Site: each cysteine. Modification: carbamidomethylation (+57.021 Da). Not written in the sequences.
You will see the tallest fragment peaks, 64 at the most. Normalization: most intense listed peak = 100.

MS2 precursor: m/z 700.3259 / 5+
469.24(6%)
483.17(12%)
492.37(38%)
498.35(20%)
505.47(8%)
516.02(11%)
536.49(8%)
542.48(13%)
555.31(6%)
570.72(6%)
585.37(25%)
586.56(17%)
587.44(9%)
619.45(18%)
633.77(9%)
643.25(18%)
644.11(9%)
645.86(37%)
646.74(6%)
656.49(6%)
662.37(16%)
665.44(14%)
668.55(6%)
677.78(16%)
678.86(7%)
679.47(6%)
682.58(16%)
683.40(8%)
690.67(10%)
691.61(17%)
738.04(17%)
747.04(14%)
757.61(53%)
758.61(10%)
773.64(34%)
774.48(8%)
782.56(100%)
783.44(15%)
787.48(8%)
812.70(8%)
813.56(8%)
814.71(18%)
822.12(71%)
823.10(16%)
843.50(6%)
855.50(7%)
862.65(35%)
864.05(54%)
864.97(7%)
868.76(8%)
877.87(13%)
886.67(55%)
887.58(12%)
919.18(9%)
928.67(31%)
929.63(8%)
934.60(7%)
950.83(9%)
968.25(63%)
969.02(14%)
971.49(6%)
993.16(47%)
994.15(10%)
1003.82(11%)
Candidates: {"DKSSHQEVHENNSAYEEIDITHFAEASKGPK": 0.90}
Modified residues: none
Monoisotopic mass: 3496.6131 Da
Share of listed intensity explained: 49%
Bonds covered: 9 of 30
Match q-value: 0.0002
Order taken from the database: D1-H5, Q6-S13, I18-T21, A24-K31
Peak assignments: 498.35 -> y5-H2O, 536.49 -> y10²⁺, 555.31 -> b5, 645.86 -> y17³⁺, 747.04 -> b13²⁺, 757.61 -> y14²⁺, 782.56 -> b14²⁺, 787.48 -> y8, 822.12 -> y15²⁺, 864.05 -> b15²⁺, 886.67 -> y16²⁺, 928.67 -> b16²⁺, 934.60 -> y9, 968.25 -> y17²⁺, 993.16 -> b17²⁺, 1003.82 -> y18²⁺

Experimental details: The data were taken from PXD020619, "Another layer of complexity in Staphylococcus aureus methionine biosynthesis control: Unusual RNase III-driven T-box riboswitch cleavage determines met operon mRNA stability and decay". Sample from Staphylococcus aureus subsp. aureus str. Newman. Experimental condition: strain: Newman; material: cells; medium: chemically defined medium without methionine; treatment: methionine addition after methionine deprivation; dose: 10 mM methionine; time: 60 min after methionine addition; method: Orbitrap Elite, label-free. Digestion was done with trypsin. Fragmentation technique: CID. Low-resolution MS/MS; allow 0.5 m/z on fragment masses.